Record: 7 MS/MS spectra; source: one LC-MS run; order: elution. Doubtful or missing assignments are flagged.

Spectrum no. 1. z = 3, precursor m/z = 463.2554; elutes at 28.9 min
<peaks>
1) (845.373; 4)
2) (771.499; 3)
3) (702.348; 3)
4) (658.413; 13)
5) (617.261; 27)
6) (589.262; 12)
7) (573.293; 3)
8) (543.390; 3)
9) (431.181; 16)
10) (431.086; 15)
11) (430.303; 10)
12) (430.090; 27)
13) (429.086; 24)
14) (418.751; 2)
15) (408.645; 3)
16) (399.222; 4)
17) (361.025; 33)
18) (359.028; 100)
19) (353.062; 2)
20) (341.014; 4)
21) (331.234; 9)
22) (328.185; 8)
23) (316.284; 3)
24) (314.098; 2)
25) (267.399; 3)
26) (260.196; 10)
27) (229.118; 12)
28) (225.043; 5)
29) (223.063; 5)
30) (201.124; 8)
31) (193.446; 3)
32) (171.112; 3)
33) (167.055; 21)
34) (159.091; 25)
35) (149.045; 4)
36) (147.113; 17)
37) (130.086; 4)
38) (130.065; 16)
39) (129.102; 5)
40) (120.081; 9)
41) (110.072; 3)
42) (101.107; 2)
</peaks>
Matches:
#1 (cam)-RC(cam)GWLDLVALK 70%
Matched peaks:
<peaks>
1) (845.373; 4) [b6]
2) (771.499; 3) [y7]
3) (702.348; 3) [?]
4) (658.413; 13) [y6]
5) (617.261; 27) [b4]
6) (589.262; 12) [a4]
7) (573.293; 3) [?]
8) (543.390; 3) [y5]
9) (431.181; 16) [b3]
10) (431.086; 15) [?]
11) (430.303; 10) [y4]
12) (430.090; 27) [?]
13) (429.086; 24) [?]
14) (418.751; 2) [?]
15) (408.645; 3) [?]
16) (399.222; 4) [int(DLVA)]
17) (361.025; 33) [?]
18) (359.028; 100) [?]
19) (353.062; 2) [?]
20) (341.014; 4) [?]
21) (331.234; 9) [y3]
22) (328.185; 8) [int(DLV)]
23) (316.284; 3) [?]
24) (314.098; 2) [?]
25) (267.399; 3) [?]
26) (260.196; 10) [y2]
27) (229.118; 12) [?]
28) (225.043; 5) [?]
29) (223.063; 5) [?]
30) (201.124; 8) [?]
31) (193.446; 3) [?]
32) (171.112; 3) [?]
33) (167.055; 21) [?]
34) (159.091; 25) [imm(W)]
35) (149.045; 4) [?]
36) (147.113; 17) [y1]
37) (130.086; 4) [y1-NH3]
38) (130.065; 16) [?]
39) (129.102; 5) [y1-H2O]
40) (120.081; 9) [?]
41) (110.072; 3) [?]
42) (101.107; 2) [imm(K)]
</peaks>

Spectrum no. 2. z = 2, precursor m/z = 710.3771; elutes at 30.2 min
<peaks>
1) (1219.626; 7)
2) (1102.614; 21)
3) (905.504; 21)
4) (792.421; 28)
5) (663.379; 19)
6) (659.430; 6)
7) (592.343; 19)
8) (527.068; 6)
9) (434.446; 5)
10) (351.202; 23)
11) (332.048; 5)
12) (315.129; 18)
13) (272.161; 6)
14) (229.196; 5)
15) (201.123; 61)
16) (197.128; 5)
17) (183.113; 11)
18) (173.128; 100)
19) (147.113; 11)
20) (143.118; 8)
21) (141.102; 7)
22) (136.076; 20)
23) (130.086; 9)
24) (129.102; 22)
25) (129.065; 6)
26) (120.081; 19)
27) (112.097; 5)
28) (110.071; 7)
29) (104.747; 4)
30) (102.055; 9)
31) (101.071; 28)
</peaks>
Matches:
#1 SLADQIEAGAIGFK 99%
Cleavages seen: 8 of 13
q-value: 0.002
Matched peaks:
<peaks>
1) (1219.626; 7) [y12]
2) (1102.614; 21) [?]
3) (905.504; 21) [y9]
4) (792.421; 28) [y8]
5) (663.379; 19) [y7]
6) (659.430; 6) [?]
7) (592.343; 19) [y6]
8) (527.068; 6) [?]
9) (434.446; 5) [?]
10) (351.202; 23) [y3]
11) (332.048; 5) [?]
12) (315.129; 18) [int(ADQ)]
13) (272.161; 6) [b3]
14) (229.196; 5) [?]
15) (201.123; 61) [b2]
16) (197.128; 5) [?]
17) (183.113; 11) [b2-H2O]
18) (173.128; 100) [a2]
19) (147.113; 11) [y1]
20) (143.118; 8) [?]
21) (141.102; 7) [?]
22) (136.076; 20) [?]
23) (130.086; 9) [y1-NH3]
24) (129.102; 22) [y1-H2O]
25) (129.065; 6) [int(AG)]
26) (120.081; 19) [imm(F)]
27) (112.097; 5) [?]
28) (110.071; 7) [?]
29) (104.747; 4) [?]
30) (102.055; 9) [imm(E)]
31) (101.071; 28) [imm(Q)]
</peaks>

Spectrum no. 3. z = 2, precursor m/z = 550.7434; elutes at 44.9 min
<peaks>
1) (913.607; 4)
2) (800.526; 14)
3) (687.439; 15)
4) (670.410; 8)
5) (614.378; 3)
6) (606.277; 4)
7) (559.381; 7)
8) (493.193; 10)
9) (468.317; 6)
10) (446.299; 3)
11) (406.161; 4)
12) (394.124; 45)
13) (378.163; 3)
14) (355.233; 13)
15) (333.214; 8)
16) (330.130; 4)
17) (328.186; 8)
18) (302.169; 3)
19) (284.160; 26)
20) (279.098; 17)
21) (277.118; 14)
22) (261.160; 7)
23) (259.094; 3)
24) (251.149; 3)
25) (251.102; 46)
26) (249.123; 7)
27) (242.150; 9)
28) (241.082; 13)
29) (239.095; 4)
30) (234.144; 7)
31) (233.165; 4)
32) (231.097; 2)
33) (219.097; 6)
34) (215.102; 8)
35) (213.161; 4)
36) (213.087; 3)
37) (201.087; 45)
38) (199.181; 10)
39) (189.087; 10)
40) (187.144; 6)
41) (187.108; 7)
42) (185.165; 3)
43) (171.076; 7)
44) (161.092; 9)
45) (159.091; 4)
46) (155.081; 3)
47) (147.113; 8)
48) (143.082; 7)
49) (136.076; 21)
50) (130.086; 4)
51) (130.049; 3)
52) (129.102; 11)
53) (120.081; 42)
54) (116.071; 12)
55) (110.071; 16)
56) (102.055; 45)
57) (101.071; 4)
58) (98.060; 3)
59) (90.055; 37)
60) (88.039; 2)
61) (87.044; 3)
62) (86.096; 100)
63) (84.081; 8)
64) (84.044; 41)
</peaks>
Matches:
#1 DYDVLFEEA 99%
Cleavages seen: 6 of 8
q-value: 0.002
Matched peaks:
<peaks>
1) (913.607; 4) [?]
2) (800.526; 14) [?]
3) (687.439; 15) [?]
4) (670.410; 8) [?]
5) (614.378; 3) [?]
6) (606.277; 4) [b5]
7) (559.381; 7) [?]
8) (493.193; 10) [b4]
9) (468.317; 6) [?]
10) (446.299; 3) [?]
11) (406.161; 4) [int(FEE)]
12) (394.124; 45) [b3]
13) (378.163; 3) [int(YDV)]
14) (355.233; 13) [?]
15) (333.214; 8) [?]
16) (330.130; 4) [y3-H2O]
17) (328.186; 8) [int(DVL)]
18) (302.169; 3) [?]
19) (284.160; 26) [?]
20) (279.098; 17) [b2]
21) (277.118; 14) [int(FE)]
22) (261.160; 7) [int(LF)]
23) (259.094; 3) [int(EE)]
24) (251.149; 3) [?]
25) (251.102; 46) [a2]
26) (249.123; 7) [int(FE-CO)]
27) (242.150; 9) [?]
28) (241.082; 13) [int(EE-H2O)]
29) (239.095; 4) [?]
30) (234.144; 7) [?]
31) (233.165; 4) [int(LF-CO)]
32) (231.097; 2) [int(EE-CO)]
33) (219.097; 6) [y2]
34) (215.102; 8) [int(DV)]
35) (213.161; 4) [int(VL)]
36) (213.087; 3) [?]
37) (201.087; 45) [y2-H2O]
38) (199.181; 10) [?]
39) (189.087; 10) [?]
40) (187.144; 6) [?]
41) (187.108; 7) [int(DV-CO)]
42) (185.165; 3) [int(VL-CO)]
43) (171.076; 7) [?]
44) (161.092; 9) [?]
45) (159.091; 4) [?]
46) (155.081; 3) [?]
47) (147.113; 8) [?]
48) (143.082; 7) [?]
49) (136.076; 21) [imm(Y)]
50) (130.086; 4) [?]
51) (130.049; 3) [?]
52) (129.102; 11) [?]
53) (120.081; 42) [imm(F)]
54) (116.071; 12) [?]
55) (110.071; 16) [?]
56) (102.055; 45) [imm(E)]
57) (101.071; 4) [?]
58) (98.060; 3) [?]
59) (90.055; 37) [y1]
60) (88.039; 2) [a1]
61) (87.044; 3) [?]
62) (86.096; 100) [imm(L/I)]
63) (84.081; 8) [?]
64) (84.044; 41) [imm(E-H2O)]
</peaks>

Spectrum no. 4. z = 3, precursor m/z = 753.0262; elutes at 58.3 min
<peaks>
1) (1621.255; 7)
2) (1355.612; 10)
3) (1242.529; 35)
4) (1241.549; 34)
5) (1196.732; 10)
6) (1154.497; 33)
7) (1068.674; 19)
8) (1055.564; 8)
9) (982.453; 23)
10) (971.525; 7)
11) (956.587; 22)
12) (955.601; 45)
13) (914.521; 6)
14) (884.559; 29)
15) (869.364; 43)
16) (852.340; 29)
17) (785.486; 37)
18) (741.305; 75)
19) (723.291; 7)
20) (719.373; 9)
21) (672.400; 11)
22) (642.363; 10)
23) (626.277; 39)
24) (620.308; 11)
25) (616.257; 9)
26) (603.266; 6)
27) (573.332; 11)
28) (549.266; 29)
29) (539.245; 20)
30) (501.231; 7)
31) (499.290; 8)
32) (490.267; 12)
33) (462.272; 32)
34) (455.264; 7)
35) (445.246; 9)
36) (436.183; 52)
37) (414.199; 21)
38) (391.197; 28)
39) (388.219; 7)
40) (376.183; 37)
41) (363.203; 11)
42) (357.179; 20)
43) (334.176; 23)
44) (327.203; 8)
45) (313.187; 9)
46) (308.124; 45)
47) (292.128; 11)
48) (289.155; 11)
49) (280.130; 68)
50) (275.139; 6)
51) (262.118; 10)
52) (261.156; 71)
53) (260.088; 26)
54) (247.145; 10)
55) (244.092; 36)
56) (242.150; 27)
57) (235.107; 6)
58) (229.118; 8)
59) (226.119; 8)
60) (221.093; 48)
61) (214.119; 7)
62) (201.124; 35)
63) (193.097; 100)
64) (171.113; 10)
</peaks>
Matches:
#1 GYLGVGLQDLSGDLQN(deam)SYDNK 99%
Cleavages seen: 12 of 20
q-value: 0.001
Matched peaks:
<peaks>
1) (1621.255; 7) [?]
2) (1355.612; 10) [?]
3) (1242.529; 35) [?]
4) (1241.549; 34) [?]
5) (1196.732; 10) [?]
6) (1154.497; 33) [y10]
7) (1068.674; 19) [?]
8) (1055.564; 8) [?]
9) (982.453; 23) [y8]
10) (971.525; 7) [?]
11) (956.587; 22) [?]
12) (955.601; 45) [?]
13) (914.521; 6) [?]
14) (884.559; 29) [?]
15) (869.364; 43) [y7]
16) (852.340; 29) [y7-NH3]
17) (785.486; 37) [?]
18) (741.305; 75) [y6]
19) (723.291; 7) [y6-H2O]
20) (719.373; 9) [?]
21) (672.400; 11) [?]
22) (642.363; 10) [b7-H2O]
23) (626.277; 39) [y5]
24) (620.308; 11) [?]
25) (616.257; 9) [?]
26) (603.266; 6) [?]
27) (573.332; 11) [?]
28) (549.266; 29) [?]
29) (539.245; 20) [y4]
30) (501.231; 7) [?]
31) (499.290; 8) [?]
32) (490.267; 12) [b5]
33) (462.272; 32) [a5]
34) (455.264; 7) [?]
35) (445.246; 9) [?]
36) (436.183; 52) [?]
37) (414.199; 21) [int(GLQD)]
38) (391.197; 28) [b4]
39) (388.219; 7) [?]
40) (376.183; 37) [y3]
41) (363.203; 11) [a4]
42) (357.179; 20) [int(LQD)]
43) (334.176; 23) [b3]
44) (327.203; 8) [int(LGVG)]
45) (313.187; 9) [?]
46) (308.124; 45) [?]
47) (292.128; 11) [?]
48) (289.155; 11) [?]
49) (280.130; 68) [?]
50) (275.139; 6) [?]
51) (262.118; 10) [?]
52) (261.156; 71) [y2]
53) (260.088; 26) [int(SGD)]
54) (247.145; 10) [?]
55) (244.092; 36) [int(QD)]
56) (242.150; 27) [int(LQ)]
57) (235.107; 6) [?]
58) (229.118; 8) [int(DL)]
59) (226.119; 8) [?]
60) (221.093; 48) [b2]
61) (214.119; 7) [int(GVG)]
62) (201.124; 35) [int(LS)]
63) (193.097; 100) [a2]
64) (171.113; 10) [int(LG)]
</peaks>

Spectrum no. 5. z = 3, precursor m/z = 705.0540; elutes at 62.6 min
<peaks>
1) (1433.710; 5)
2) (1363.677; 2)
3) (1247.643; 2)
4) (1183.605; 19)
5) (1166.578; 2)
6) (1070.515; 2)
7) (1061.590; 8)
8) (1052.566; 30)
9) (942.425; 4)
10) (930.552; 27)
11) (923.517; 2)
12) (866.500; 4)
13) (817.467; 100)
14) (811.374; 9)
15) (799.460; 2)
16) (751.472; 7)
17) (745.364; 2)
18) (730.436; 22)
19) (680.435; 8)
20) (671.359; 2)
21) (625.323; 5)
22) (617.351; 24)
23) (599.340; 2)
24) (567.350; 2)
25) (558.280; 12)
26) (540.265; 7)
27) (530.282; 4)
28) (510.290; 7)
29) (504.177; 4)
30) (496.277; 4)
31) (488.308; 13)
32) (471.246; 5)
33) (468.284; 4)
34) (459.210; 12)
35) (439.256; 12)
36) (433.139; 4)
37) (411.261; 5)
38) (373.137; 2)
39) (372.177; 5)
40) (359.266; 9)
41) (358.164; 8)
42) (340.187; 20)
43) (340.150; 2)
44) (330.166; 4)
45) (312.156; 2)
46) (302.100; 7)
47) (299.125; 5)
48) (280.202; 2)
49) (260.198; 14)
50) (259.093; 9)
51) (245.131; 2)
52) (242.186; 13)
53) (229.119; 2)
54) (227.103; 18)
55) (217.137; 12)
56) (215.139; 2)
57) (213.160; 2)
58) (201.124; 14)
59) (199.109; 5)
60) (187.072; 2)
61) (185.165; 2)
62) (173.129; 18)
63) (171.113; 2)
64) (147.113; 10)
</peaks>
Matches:
#1 LKPELVAN(deam)GEMISIEEVLK 99%
Cleavages seen: 15 of 18
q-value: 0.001
Matched peaks:
<peaks>
1) (1433.710; 5) [y13]
2) (1363.677; 2) [?]
3) (1247.643; 2) [?]
4) (1183.605; 19) [b11]
5) (1166.578; 2) [b11-NH3]
6) (1070.515; 2) [?]
7) (1061.590; 8) [y9]
8) (1052.566; 30) [b10]
9) (942.425; 4) [?]
10) (930.552; 27) [y8]
11) (923.517; 2) [b9]
12) (866.500; 4) [b8]
13) (817.467; 100) [y7]
14) (811.374; 9) [?]
15) (799.460; 2) [y7-H2O]
16) (751.472; 7) [b7]
17) (745.364; 2) [?]
18) (730.436; 22) [y6]
19) (680.435; 8) [b6]
20) (671.359; 2) [?]
21) (625.323; 5) [int(PELVAN(deam))]
22) (617.351; 24) [y5]
23) (599.340; 2) [y5-H2O]
24) (567.350; 2) [?]
25) (558.280; 12) [?]
26) (540.265; 7) [?]
27) (530.282; 4) [?]
28) (510.290; 7) [int(PELVA)]
29) (504.177; 4) [?]
30) (496.277; 4) [?]
31) (488.308; 13) [y4]
32) (471.246; 5) [int(IEEV)]
33) (468.284; 4) [b4]
34) (459.210; 12) [int(SIEE)]
35) (439.256; 12) [int(PELV)]
36) (433.139; 4) [int(N(deam)GEM)]
37) (411.261; 5) [?]
38) (373.137; 2) [int(AN(deam)GE)]
39) (372.177; 5) [int(IEE)]
40) (359.266; 9) [y3]
41) (358.164; 8) [int(EEV)]
42) (340.187; 20) [int(PEL)]
43) (340.150; 2) [int(EEV-H2O)]
44) (330.166; 4) [int(SIE)]
45) (312.156; 2) [int(SIE-H2O)]
46) (302.100; 7) [int(N(deam)GE)]
47) (299.125; 5) [?]
48) (280.202; 2) [?]
49) (260.198; 14) [y2]
50) (259.093; 9) [int(EE)]
51) (245.131; 2) [int(MI)]
52) (242.186; 13) [b2]
53) (229.119; 2) [int(EV)]
54) (227.103; 18) [int(PE)]
55) (217.137; 12) [int(MI-CO)]
56) (215.139; 2) [?]
57) (213.160; 2) [int(LV)]
58) (201.124; 14) [int(IS)]
59) (199.109; 5) [int(PE-CO)]
60) (187.072; 2) [int(AN(deam))]
61) (185.165; 2) [int(LV-CO)]
62) (173.129; 18) [int(IS-CO)]
63) (171.113; 2) [int(VA)]
64) (147.113; 10) [y1]
</peaks>

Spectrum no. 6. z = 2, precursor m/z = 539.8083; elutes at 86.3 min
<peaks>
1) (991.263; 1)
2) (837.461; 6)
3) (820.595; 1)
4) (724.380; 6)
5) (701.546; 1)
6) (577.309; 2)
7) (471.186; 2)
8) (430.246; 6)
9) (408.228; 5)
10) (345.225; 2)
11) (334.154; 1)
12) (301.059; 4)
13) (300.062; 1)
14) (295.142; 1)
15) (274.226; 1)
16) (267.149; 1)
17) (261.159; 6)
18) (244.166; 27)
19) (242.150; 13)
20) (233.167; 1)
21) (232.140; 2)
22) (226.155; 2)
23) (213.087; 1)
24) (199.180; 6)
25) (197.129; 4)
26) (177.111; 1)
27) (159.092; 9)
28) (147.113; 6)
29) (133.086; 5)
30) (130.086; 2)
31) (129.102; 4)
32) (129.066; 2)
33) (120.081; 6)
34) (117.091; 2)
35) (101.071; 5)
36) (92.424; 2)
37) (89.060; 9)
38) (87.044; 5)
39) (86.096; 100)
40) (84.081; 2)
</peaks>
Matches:
#1 GAILFFWPK 99%
Cleavages seen: 7 of 8
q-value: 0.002
Matched peaks:
<peaks>
1) (991.263; 1) [?]
2) (837.461; 6) [y6]
3) (820.595; 1) [?]
4) (724.380; 6) [y5]
5) (701.546; 1) [?]
6) (577.309; 2) [y4]
7) (471.186; 2) [?]
8) (430.246; 6) [y3]
9) (408.228; 5) [int(LFF)]
10) (345.225; 2) [?]
11) (334.154; 1) [int(FW)]
12) (301.059; 4) [?]
13) (300.062; 1) [?]
14) (295.142; 1) [int(FF)]
15) (274.226; 1) [?]
16) (267.149; 1) [int(FF-CO)]
17) (261.159; 6) [int(LF)]
18) (244.166; 27) [y2]
19) (242.150; 13) [b3]
20) (233.167; 1) [int(LF-CO)]
21) (232.140; 2) [?]
22) (226.155; 2) [y2-H2O]
23) (213.087; 1) [?]
24) (199.180; 6) [?]
25) (197.129; 4) [?]
26) (177.111; 1) [?]
27) (159.092; 9) [imm(W)]
28) (147.113; 6) [y1]
29) (133.086; 5) [?]
30) (130.086; 2) [y1-NH3]
31) (129.102; 4) [y1-H2O]
32) (129.066; 2) [b2]
33) (120.081; 6) [imm(F)]
34) (117.091; 2) [?]
35) (101.071; 5) [a2]
36) (92.424; 2) [?]
37) (89.060; 9) [?]
38) (87.044; 5) [?]
39) (86.096; 100) [imm(L/I)]
40) (84.081; 2) [imm(K-NH3)]
</peaks>

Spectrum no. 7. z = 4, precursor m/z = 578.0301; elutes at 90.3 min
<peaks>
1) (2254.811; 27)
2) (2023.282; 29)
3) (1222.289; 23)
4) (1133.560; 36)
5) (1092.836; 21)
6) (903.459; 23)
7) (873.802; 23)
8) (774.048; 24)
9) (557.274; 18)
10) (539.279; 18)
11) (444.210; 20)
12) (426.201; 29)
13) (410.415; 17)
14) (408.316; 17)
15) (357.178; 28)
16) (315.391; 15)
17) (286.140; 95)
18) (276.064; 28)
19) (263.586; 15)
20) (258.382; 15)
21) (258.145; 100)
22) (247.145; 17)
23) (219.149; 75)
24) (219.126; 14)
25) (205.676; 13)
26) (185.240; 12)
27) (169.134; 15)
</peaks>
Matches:
#1 (cam)-DLASLC(cam)DVFVNDAFGTSHRK 40%
Matched peaks:
<peaks>
1) (2254.811; 27) [?]
2) (2023.282; 29) [?]
3) (1222.289; 23) [?]
4) (1133.560; 36) [?]
5) (1092.836; 21) [?]
6) (903.459; 23) [?]
7) (873.802; 23) [?]
8) (774.048; 24) [?]
9) (557.274; 18) [?]
10) (539.279; 18) [b5-H2O]
11) (444.210; 20) [b4]
12) (426.201; 29) [b4-H2O]
13) (410.415; 17) [?]
14) (408.316; 17) [?]
15) (357.178; 28) [b3]
16) (315.391; 15) [?]
17) (286.140; 95) [b2]
18) (276.064; 28) [int(C(cam)D)]
19) (263.586; 15) [?]
20) (258.382; 15) [?]
21) (258.145; 100) [a2]
22) (247.145; 17) [int(VF)]
23) (219.149; 75) [int(VF-CO)]
24) (219.126; 14) [?]
25) (205.676; 13) [?]
26) (185.240; 12) [?]
27) (169.134; 15) [?]
</peaks>

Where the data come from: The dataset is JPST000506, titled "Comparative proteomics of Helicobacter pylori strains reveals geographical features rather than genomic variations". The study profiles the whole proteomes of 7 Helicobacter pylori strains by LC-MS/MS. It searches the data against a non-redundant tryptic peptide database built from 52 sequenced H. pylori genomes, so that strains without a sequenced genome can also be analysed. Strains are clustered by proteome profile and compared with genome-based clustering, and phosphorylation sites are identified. The sample: organism: Helicobacter pylori. The protease here was trypsin.